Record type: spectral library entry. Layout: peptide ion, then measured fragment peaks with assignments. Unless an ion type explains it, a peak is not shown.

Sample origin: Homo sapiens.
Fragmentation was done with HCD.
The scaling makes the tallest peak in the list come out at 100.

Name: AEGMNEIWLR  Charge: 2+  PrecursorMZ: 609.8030
-----
159.092;5 [imm(W)]
173.092;55 [a2]
175.119;32 [y1]
187.071;4 [int(EG)]
201.087;32 [b2]
240.098;4 [b3-H2O]
244.093;11 [int(NE)]
246.090;3 [int(MN)]
258.108;40 [b3]
271.176;4 [y2-NH3]
272.176;3 [int(IW-CO)]
288.203;15 [y2]
300.170;6 [int(IW)]
303.112;3 [int(GMN)]
357.176;6 [int(NEI)]
432.154;5 [int(EGMN)]
457.255;6 [y3-NH3]
474.282;47 [y3]
486.166;4 [b5-NH3]
587.366;43 [y4]
698.398;4 [y5-H2O]
716.408;29 [y5]
813.425;9 [y6-NH3]
830.451;67 [y6]
961.492;15 [y7]
1001.487;4 [y8-NH3]
1018.513;100 [y8]
1129.547;6 [y9-H2O]
1147.554;4 [y9]
-----
Confidence: 0.99

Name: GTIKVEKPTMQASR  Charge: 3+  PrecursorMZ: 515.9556
-----
131.083;11 [a2]
158.094;3 [y1-NH3]
159.078;10 [b2]
175.121;7 [y1]
181.099;3 [int(PT-H2O)]
199.110;3 [int(PT)]
201.125;4 [int(VE-CO)]
226.157;12 [int(KP)]
229.120;3 [int(VE)]
242.189;11 [int(IK)]
254.153;22 [b3-H2O]
333.192;19 [y3]
357.218;4 [int(KVE)]
382.249;3 [b4-H2O]
386.697;3 [y7-H2O²⁺]
395.702;50 [y7²⁺]
400.262;3 [b4]
425.573;18 [y11³⁺]
427.266;3 [b8²⁺]
443.239;3 [y4-H2O]
444.226;3 [y4-NH3]
450.743;3 [y8-H2O²⁺]
459.748;28 [y8²⁺]
461.251;38 [y4]
463.263;13 [y12³⁺]
468.783;3 [b9-H2O²⁺]
481.318;9 [b5-H2O]
485.314;10 [int(KVEK)]
496.948;3 [y13³⁺]
499.328;15 [b5]
509.953;100 [prec-H2O³⁺]
524.271;10 [y9²⁺]
564.805;3 [y10-H2O²⁺]
573.805;46 [y10²⁺]
592.292;43 [y5]
610.365;4 [b6-H2O]
628.848;8 [y11-H2O²⁺]
637.854;48 [y11²⁺]
693.341;36 [y6]
756.468;4 [b7]
772.386;10 [y7-H2O]
790.395;100 [y7]
918.493;10 [y8]
1047.531;12 [y9]
1146.602;4 [y10]
-----
Confidence: 0.99

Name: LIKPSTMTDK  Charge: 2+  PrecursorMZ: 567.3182
-----
129.103;69 [y1-H2O]
130.087;2 [y1-NH3]
147.114;5 [y1]
199.181;31 [a2]
227.177;6 [b2]
242.188;5 [int(IK)]
262.141;3 [y2]
268.128;1 [int(PST-H2O)]
286.141;3 [int(PST)]
363.189;5 [y3]
390.185;4 [y7²⁺]
417.182;1 [int(PSTM)]
445.230;4 [y8-H2O²⁺]
445.721;7 [y8-NH3²⁺]
454.233;35 [y8²⁺]
494.231;3 [y4]
595.279;4 [y5]
633.253;7 [int(PSTMTD)]
682.310;5 [y6]
761.351;11 [y7-H2O]
779.364;100 [y7]
889.447;3 [y8-H2O]
907.460;27 [y8]
1020.537;1 [y9]
-----
Confidence: 0.99

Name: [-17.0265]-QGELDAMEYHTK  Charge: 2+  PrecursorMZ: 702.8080
-----
110.072;25 [imm(H)]
129.102;35 [y1-H2O]
130.087;10 [y1-NH3]
136.076;39 [imm(Y)]
147.113;27 [y1]
169.061;13 [b2]
229.118;15 [int(LD)]
239.115;22 [int(HT)]
248.161;25 [y2]
298.103;72 [b3]
300.157;17 [int(GEL)]
367.207;24 [y3-H2O]
383.191;32 [a4]
385.223;25 [y3]
411.190;33 [b4]
526.216;83 [b5]
548.283;73 [y4]
597.251;33 [b6]
677.324;91 [y5]
790.361;23 [y6-H2O]
808.364;94 [y6]
861.405;24 [y7-H2O]
879.407;92 [y7]
976.412;24 [y8-H2O]
994.435;100 [y8]
-----
Confidence: 0.99